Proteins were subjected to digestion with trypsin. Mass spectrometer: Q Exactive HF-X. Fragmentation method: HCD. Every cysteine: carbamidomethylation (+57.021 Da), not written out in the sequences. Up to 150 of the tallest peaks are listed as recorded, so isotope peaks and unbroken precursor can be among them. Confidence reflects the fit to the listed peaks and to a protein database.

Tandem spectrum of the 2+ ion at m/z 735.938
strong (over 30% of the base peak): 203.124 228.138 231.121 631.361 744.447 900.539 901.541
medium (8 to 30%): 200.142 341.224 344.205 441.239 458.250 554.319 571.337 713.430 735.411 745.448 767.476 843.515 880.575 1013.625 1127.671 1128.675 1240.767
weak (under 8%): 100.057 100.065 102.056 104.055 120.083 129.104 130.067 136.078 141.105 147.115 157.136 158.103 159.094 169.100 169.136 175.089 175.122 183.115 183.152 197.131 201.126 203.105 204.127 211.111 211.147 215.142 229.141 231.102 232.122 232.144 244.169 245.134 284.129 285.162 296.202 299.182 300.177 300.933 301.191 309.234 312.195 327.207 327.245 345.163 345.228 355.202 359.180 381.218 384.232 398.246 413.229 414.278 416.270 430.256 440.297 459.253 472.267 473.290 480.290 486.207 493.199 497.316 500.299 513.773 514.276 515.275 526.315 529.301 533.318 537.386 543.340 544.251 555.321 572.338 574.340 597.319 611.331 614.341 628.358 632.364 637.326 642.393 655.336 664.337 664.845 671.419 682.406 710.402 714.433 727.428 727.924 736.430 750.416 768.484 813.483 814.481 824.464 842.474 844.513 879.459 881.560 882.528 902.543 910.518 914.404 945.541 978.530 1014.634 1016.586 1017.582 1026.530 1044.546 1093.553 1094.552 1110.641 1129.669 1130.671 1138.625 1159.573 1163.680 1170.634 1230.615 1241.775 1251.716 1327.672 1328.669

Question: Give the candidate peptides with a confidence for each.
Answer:
1) MVLNIGVIGTGAIGR - 99%

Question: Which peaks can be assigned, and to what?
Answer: y1 175.12, y2 232.14, y3 345.23, y4 416.27, y5 473.29, y6 574.34, y7 631.36, y8 744.45, y9 843.52, y10 900.54, y11 1013.63, y12 1127.67, y13 1240.77, b2 231.12, b3 344.21, b4 458.25, b5 571.34, b6 628.36, b7 727.43, y10-H2O 882.53, y12-NH3 1110.64, b6-NH3 611.33, b7-NH3 710.40, a2 203.12, a4 430.26, a5 543.34, internal-LN-CO 200.14, internal-LN 228.14, internal-NIG 285.16, internal-VLN 327.21, internal-LNI 341.22, internal-NIGV 384.23, internal-LNIG 398.25, internal-VLNI 440.30, Imm-M 104.06, a2 M+1 204.13, internal-LN M+1 229.14, b2 M+1 232.12, b4 M+1 459.25, b5 M+1 572.34, y7 M+1 632.36, y8 M+1 745.45, y9 M+1 844.51, y10 M+1 901.54, y10 M+2 902.54, y11 M+1 1014.63, y12 M+1 1128.68, y12 M+2 1129.67, y12 M+3 1130.67, y13 M+1 1241.78

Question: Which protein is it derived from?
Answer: Inositol 2-dehydrogenase/D-chiro-inositol 3-dehydrogenase (iolG, A0A2X0QQ73, Brochothrix thermosphacta), residues 1 to 15.